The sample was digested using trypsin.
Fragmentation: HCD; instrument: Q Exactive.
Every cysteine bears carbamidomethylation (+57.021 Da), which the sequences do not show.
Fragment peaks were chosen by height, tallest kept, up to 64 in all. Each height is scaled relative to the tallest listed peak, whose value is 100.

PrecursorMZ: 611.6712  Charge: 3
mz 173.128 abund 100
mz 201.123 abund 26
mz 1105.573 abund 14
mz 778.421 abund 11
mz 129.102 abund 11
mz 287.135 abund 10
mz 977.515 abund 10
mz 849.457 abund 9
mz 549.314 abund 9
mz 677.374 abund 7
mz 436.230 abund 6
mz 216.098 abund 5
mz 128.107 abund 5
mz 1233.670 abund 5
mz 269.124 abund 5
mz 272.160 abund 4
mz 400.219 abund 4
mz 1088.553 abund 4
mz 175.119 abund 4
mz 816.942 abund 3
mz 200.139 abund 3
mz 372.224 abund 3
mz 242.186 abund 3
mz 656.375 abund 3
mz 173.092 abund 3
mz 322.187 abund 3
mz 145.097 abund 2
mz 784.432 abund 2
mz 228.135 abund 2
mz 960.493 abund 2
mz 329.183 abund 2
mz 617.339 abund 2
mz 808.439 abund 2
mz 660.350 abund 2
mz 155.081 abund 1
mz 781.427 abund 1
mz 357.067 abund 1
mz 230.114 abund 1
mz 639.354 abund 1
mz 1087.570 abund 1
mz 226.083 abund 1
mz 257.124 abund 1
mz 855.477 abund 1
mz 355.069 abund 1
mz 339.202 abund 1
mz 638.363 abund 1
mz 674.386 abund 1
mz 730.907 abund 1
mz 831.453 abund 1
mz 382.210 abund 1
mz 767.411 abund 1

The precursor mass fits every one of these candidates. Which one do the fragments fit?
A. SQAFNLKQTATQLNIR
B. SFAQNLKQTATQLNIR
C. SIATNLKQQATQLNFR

C fits best.

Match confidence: firm, 99%
Fragment assignments: 173.128 [a2+]; 201.123 [b2+]; 1105.573 [y9+]; 778.421 [y6+]; 287.135 [internal ATN]; 977.515 [y8+]; 849.457 [y7+]; 549.314 [y4+]; 677.374 [y5+]; 436.230 [y3+]; 216.098 [internal TN]; 1233.670 [y10+]; 269.124 [internal ATN-H2O]; 272.160 [b3+]; 400.219 [internal IATN]; 1088.553 [y9-NH3+]; 175.119 [y1+]; 816.942 [y14++]; 200.139 [internal NL-CO]; 242.186 [internal LK]; 173.092 [internal AT]; 322.187 [y2+]; 145.097 [internal AT-CO]; 228.135 [internal NL]; 960.493 [y8-NH3+]; 329.183 [internal TNL]; 617.339 [y10++]; 660.350 [y5-NH3+]; 155.081 [internal AT-H2O]; 781.427 [y13++]; 230.114 [internal TQ]; 1087.570 [y9-H2O+]; 257.124 [internal QQ]; 730.907 [y12++]; 831.453 [y7-H2O+]